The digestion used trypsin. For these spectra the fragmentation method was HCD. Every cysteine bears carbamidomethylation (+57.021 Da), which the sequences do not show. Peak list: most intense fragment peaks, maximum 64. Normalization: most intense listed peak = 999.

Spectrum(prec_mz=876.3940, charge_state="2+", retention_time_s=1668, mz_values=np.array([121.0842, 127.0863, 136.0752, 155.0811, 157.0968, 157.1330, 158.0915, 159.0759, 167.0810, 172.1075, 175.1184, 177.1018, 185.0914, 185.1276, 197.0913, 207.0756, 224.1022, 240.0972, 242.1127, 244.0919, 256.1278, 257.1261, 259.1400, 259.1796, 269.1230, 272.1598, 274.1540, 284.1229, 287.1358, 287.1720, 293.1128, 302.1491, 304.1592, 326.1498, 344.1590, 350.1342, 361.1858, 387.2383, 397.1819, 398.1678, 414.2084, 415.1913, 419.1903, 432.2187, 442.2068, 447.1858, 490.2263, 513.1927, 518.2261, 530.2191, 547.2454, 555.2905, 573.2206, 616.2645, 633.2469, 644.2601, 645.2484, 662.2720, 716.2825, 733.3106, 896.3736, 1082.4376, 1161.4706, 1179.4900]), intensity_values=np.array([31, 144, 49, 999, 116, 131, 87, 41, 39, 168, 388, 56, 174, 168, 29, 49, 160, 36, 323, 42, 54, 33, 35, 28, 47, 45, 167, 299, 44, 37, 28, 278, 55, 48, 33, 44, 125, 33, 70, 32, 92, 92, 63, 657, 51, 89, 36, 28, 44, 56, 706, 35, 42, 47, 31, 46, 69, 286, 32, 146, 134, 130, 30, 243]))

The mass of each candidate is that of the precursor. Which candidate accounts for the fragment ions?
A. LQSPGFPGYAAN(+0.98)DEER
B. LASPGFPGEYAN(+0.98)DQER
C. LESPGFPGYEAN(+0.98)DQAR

Pick B, LASPGFPGEYAN(+0.98)DQER. Matched b and y ions per candidate: 2 for A, 11 for B and 1 for C.

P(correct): 99%
Explained peaks: internal-PG (155.0811), y(4) (547.2454), y(3) (432.2187), y(1) (175.1184), internal-SPG (242.1127), internal-PGE (284.1229), y(5) (662.2720), internal-PGF (302.1491), y(10) (1179.4900), internal-SP (185.0914), b(2) (185.1276), internal-SPG-H2O (224.1022), y(6) (733.3106), internal-PG-CO (127.0863), y(7) (896.3736), a(2) (157.1330), y(9) (1082.4376), internal-SP-CO (157.0968), y(3)-H2O (414.2084), y(3)-NH3 (415.1913), internal-PGEY (447.1858), y(1)-NH3 (158.0915), y(5)-NH3 (645.2484), y(4)-NH3 (530.2191), y(2) (304.1592), internal-ASP (256.1278), imm Y (136.0752), y(5)-H2O (644.2601), b(3) (272.1598), y(2)-NH3 (287.1358), internal-PGEYA (518.2261), internal-GEY (350.1342), internal-DQ (244.0919), internal-AS (159.0759), internal-SP-H2O (167.0810), b(6)-H2O (555.2905), y(6)-NH3 (716.2825), internal-PGEYAN(+0.98) (633.2469), y(10)-H2O (1161.4706), internal-EY (293.1128)